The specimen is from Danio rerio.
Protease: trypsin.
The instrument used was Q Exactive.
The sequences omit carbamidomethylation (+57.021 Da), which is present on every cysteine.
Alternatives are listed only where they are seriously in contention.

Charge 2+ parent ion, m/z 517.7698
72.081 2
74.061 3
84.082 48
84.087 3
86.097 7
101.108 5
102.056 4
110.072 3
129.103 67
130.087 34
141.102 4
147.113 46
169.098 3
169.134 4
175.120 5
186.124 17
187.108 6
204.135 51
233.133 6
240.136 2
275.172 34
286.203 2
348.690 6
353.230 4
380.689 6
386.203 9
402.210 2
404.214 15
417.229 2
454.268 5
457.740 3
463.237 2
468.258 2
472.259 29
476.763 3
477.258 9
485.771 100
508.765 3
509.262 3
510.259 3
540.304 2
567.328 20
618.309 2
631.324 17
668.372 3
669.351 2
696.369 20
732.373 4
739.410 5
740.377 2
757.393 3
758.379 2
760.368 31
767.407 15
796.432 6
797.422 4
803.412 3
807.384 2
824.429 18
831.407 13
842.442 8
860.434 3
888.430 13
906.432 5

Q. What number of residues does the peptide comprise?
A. 9 residues.

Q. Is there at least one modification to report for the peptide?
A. Reportable modification: yes; oxidation on M1.

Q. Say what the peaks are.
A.
mz,ion
147.113,y1
204.135,y2
275.172,y3
404.214,y4
618.309,y6
417.229,b3
631.324,b5
760.368,b6
380.689,b6++
831.407,b7
888.430,b8
129.103,y1-H2O
130.087,y1-NH3
186.124,y2-H2O
187.108,y2-NH3
386.203,y4-H2O
757.393,y7-NH3
353.230,b3-CH4SO
567.328,b5-CH4SO
696.369,b6-CH4SO
767.407,b7-CH4SO
824.429,b8-CH4SO
233.133,a2
732.373,a6
803.412,a7
860.434,a8
485.771,prec-CH4SO++
508.765,prec-H2O++
509.262,prec-NH3++
72.081,V immonium
84.082,K-NH3 immonium
86.097,L/I immonium
101.108,K immonium
102.056,E immonium

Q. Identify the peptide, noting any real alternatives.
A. M[Oxidation]IRVDEAGK
Confidence in the match: 0.99

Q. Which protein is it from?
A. Cold inducible RNA binding protein b isoform X1 (cirbpb, A0AC58IF24), residues 75 to 83.

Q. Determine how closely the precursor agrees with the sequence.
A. Referenced to the computed m/z of 517.7686, the error is +2.3 ppm.

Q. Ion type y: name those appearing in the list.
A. y1, y2, y3, y4 and y6.

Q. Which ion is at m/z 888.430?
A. The signal at m/z 888.430 is annotated b8: the first 8 residues (MIRVDEAG), charge 1+.